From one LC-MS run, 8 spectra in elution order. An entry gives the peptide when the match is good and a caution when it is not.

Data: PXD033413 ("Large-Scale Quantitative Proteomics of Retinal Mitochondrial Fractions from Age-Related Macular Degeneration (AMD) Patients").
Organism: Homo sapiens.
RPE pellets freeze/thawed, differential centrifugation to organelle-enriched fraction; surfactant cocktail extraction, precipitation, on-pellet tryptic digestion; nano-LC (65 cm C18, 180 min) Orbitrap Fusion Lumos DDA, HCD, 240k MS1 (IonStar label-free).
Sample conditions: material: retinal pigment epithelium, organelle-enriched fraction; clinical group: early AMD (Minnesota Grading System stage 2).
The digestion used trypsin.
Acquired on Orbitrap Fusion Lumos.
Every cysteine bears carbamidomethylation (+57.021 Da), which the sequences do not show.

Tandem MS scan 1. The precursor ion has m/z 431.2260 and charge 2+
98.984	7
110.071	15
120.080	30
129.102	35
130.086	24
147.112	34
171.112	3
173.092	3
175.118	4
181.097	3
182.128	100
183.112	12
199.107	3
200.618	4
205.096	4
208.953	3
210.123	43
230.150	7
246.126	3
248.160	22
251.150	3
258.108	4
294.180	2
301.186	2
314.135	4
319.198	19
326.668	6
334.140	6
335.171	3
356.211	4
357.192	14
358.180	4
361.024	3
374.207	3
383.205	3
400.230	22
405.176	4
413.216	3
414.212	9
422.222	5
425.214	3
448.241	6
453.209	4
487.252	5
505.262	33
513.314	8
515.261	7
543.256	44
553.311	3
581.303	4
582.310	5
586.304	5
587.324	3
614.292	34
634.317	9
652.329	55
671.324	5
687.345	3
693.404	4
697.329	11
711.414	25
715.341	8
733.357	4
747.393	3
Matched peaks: no assignments
Top hit: no peptide assigned

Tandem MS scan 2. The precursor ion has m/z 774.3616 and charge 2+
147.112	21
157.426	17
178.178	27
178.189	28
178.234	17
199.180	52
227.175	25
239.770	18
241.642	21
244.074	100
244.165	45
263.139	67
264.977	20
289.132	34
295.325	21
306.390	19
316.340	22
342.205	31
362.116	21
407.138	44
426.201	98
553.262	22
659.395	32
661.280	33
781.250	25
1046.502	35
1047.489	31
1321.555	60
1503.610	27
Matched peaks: y1 147.11, a2 199.18, b2 227.18, y2 244.17, b3 342.21, y11^2+ 661.28, y9 1046.50, y11 1321.56
Top hit: LLDCGEDNVCKPK
Confidence in the match: fairly high, 85%
PTMs: only the fixed ones; Calculated monoisotopic mass: 1546.7120 Da; Precursor mass error: -2.1 ppm; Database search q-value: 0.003

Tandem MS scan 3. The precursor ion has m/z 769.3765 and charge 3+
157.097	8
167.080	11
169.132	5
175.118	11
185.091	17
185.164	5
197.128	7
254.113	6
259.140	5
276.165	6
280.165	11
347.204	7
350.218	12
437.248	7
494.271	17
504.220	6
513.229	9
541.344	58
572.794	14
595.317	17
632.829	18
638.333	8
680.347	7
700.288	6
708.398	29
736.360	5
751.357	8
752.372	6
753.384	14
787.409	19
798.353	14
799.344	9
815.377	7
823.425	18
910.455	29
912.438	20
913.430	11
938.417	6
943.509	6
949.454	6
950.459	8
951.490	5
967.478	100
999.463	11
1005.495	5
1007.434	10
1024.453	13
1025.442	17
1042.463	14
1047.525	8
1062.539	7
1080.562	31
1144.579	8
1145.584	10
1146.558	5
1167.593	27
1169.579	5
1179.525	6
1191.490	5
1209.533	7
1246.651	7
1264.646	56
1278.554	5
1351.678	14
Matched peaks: int. SP-CO 157.10, int. SP-H2O 167.08, y1 175.12, int. SP 185.09, a2 185.16, y2-NH3 259.14, y2 276.17, y3 347.20, b3 350.22, b4 437.25, b5 494.27, y5 595.32, y12^2+ 632.83, y6 708.40, b8 798.35, y7 823.43, y8 910.46, y9-NH3 950.46, y9 967.48, b10-NH3 1024.45, y10 1080.56, y11 1167.59, y12 1264.65, y13 1351.68
Top hit: LVHSGSGCRSPSLGSDLTFATR isolated at M+1
Confidence in the match: fairly high, 90%
PTMs: only the fixed ones; Calculated monoisotopic mass: 2304.1281 Da; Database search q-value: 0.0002

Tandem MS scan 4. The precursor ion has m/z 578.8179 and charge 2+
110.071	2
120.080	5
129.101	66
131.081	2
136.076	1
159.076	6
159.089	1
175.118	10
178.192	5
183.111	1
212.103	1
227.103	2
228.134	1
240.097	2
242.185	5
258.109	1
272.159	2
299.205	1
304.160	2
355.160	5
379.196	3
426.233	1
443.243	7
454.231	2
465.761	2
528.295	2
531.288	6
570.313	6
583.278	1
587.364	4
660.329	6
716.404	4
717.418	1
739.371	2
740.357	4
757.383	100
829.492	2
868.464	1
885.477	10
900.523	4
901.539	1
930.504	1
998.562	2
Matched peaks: a2 131.08, b2 159.08, y1 175.12, int. PE 227.10, int. QV 228.13, int. EQ-H2O 240.10, int. LK 242.19, int. EQ 258.11, b3 272.16, int. GLK 299.21, y2 304.16, int. PEQ 355.16, y6^2+ 379.20, y7^2+ 443.24, int. PEQV 454.23, y9^2+ 528.30, y4 531.29, y5 660.33, y6-H2O 739.37, y6-NH3 740.36, y6 757.38, y7 885.48, y8 998.56
Top hit: TGLKPEQVER
Confidence in the match: high, 99%
PTMs: none; Calculated monoisotopic mass: 1155.6248 Da; Precursor mass error: -3.1 ppm; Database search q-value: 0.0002

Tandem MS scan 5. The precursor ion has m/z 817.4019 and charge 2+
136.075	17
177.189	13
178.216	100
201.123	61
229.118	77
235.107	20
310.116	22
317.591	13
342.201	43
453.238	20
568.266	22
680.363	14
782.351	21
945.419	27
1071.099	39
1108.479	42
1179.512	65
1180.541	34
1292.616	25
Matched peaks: imm. Y 136.08, a2 201.12, b2 229.12, int. AY 235.11, b3 342.20, y3 453.24, y4 568.27, y6 782.35, y7 945.42, y8 1108.48, y9 1179.51, y10 1292.62
Top hit: DLLIAYYDVDYE[Methyl]K
Confidence in the match: medium, 80%
Close rivals: DLLIAYYDVD[Methyl]YEK [very low, 5%]
The peaks do not settle the modification site.

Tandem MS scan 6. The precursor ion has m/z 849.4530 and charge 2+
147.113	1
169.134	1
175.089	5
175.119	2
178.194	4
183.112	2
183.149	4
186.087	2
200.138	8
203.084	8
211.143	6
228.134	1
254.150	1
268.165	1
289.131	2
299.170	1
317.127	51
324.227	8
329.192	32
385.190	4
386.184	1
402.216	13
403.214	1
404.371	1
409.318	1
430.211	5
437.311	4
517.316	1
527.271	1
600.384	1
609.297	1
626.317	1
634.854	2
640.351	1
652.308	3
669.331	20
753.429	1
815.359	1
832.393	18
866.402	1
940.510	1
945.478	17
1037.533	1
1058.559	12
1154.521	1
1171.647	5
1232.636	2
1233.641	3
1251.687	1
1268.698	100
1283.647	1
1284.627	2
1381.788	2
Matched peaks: a2 175.09, y1 175.12, int. IP-CO 183.15, int. AN 186.09, int. NI-CO 200.14, b2 203.08, int. IP 211.14, int. NI 228.13, a3 289.13, int. ANI 299.17, b3 317.13, int. IPL 324.23, y3 329.19, a4 402.22, b4 430.21, int. IPLL 437.31, y11^2+ 634.85, b6 640.35, y6-NH3 652.31, y6 669.33, b7 753.43, y7-NH3 815.36, y7 832.39, y8 945.48, y9 1058.56, y10 1171.65, y11 1268.70, y12 1381.79
Top hit: MANIPLLLYPQDGPR
Confidence in the match: high, 99%
PTMs: none; Calculated monoisotopic mass: 1696.8971 Da; Precursor mass error: -3.3 ppm; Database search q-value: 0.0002

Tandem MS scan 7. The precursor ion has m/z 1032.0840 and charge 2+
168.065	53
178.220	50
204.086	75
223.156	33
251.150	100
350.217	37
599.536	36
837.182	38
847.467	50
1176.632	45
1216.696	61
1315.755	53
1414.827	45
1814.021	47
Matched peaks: a2 223.16, b2 251.15, b3 350.22, b8 847.47, b11 1176.63, y11 1216.70, y12 1315.76, y13 1414.83
Top hit: IHVGNQVVSELGPIVQFVK
Confidence in the match: fairly high, 90%
PTMs: none; Calculated monoisotopic mass: 2062.1575 Da; Precursor mass error: -2.0 ppm; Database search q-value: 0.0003

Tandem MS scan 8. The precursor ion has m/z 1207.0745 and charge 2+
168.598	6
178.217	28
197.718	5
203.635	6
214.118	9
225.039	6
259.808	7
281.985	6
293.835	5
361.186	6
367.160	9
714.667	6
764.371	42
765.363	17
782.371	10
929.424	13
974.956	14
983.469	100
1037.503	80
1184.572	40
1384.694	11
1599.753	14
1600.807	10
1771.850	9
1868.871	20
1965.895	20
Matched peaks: b2 214.12, b3 361.19, int. PPGD 367.16, y5-H2O 764.37, y5-NH3 765.36, y5 782.37, y17-NH3^2+ 974.96, y17^2+ 983.47, y8 1037.50, y9 1184.57, y11 1384.69, y13 1599.75, y15 1771.85, y16 1868.87, y17 1965.90
Top hit: VNFSPPGDTNSLFPGTW[Oxidation]YLER
Confidence in the match: low, 45%
Close rivals: VNFSPPGDTNSLFP[Oxidation]GTWYLER [very low, 25%]
The peaks do not settle the modification site.